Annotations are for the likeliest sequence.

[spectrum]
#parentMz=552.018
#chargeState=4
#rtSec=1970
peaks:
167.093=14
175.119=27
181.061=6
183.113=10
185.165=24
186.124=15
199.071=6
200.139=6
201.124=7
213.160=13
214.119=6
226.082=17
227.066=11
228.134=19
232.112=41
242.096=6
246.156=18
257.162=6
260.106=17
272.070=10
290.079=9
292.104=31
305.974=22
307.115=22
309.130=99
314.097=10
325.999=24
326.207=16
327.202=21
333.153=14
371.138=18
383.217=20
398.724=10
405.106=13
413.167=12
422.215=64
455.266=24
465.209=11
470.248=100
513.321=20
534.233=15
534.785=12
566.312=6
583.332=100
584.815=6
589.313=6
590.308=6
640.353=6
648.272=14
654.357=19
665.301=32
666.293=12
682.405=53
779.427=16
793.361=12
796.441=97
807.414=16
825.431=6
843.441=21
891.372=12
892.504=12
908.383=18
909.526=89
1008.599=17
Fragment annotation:
ion	m/z
y1	175.119
y2	246.156
y3	383.217
y4	470.248
y5	583.332
y6	682.405
y6 3+	228.134
y7	796.441
y7 2+	398.724
y8	909.526
y8 2+	455.266
y9	1008.599
y10 2+	584.815
b2	309.130
b3	422.215
b5	665.301
b5 2+	333.153
b6	793.361
b7	908.383
y8-NH3	892.504
b2-NH3	292.104
b4-NH3	534.233
b5-NH3	648.272
IS-H2O internal	183.113
VL-CO internal	185.165
NV-CO internal	186.124
IS internal	201.124
VL internal	213.160
NV internal	214.119
C[+57.0215]V-CO internal	232.112
C[+57.0215]V internal	260.106
EC[+57.0215]-H2O internal	272.070
EC[+57.0215] internal	290.079
VLN internal	327.202
DEC[+57.0215] internal	405.106
Proposed sequence: [+57.0215]-NHIENQDEC[+57.0215]VLNVISHAR
Confidence: 45%
Runners-up: NH[+57.0215]IENQDEC[+57.0215]VLNVISHAR (prob. 25%)
Same sequence; the site is what is uncertain.

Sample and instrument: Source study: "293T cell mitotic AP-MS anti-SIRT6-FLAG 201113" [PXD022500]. The sample originates from Homo sapiens. Conditions of this sample: strain: HEK293T; material: cells; treatment: paclitaxel (mitotic arrest); time: mitosis; medium: DMEM with 10% fetal bovine serum; extract: anti-FLAG immunoprecipitation, in-gel digest. Protease used: trypsin. MS/MS on Q Exactive HF, fragmentation by HCD.